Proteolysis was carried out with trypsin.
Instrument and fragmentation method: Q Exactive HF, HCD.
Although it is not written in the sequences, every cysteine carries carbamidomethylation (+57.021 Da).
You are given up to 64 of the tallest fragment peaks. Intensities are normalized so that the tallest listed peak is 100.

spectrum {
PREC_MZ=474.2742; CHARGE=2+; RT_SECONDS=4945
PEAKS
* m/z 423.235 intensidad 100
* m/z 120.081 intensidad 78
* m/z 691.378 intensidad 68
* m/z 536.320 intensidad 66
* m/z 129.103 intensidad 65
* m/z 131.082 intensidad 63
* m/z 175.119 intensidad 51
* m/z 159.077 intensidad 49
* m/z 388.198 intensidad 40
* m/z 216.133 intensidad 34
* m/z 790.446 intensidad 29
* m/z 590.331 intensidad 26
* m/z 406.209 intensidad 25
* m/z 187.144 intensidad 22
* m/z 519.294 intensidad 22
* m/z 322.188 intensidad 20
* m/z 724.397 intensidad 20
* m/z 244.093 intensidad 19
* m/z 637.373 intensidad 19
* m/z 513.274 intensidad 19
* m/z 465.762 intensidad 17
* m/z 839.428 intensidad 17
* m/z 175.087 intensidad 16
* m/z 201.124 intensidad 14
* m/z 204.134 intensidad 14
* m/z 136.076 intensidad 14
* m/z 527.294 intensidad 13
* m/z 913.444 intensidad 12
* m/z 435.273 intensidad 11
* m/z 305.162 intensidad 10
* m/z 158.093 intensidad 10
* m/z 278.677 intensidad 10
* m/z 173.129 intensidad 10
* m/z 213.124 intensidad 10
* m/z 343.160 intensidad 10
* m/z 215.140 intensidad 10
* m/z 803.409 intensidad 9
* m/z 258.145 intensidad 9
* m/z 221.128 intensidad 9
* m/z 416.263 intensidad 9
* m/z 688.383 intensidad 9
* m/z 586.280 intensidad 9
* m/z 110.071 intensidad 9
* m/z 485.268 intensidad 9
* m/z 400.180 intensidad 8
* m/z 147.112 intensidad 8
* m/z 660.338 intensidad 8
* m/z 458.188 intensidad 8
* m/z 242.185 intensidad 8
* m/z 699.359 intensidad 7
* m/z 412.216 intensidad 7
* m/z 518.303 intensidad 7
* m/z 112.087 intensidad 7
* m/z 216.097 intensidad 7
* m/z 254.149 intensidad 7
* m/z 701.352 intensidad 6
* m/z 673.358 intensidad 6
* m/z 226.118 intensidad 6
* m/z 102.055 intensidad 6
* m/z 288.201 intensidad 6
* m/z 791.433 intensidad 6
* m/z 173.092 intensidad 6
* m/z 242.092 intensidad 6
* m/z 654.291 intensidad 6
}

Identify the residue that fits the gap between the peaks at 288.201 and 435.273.
Gap of 147.072 observed, consistent with residue mass 147.068 for phenylalanine (F).

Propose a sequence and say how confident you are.
RLQDFLR - probable, 95%

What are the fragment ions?
imm(R-NH3): 112.087
imm(F): 120.081
y1-NH3: 158.093
y1: 175.119
y2: 288.201
y3: 435.273
precursor-NH3²⁺: 465.762
b4: 513.274
b5: 660.338
y6: 791.433

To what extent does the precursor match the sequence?
Calculated m/z 474.2747 implies an error of -1.1 ppm.

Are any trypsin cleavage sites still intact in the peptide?
Missed sites: 1, after R1.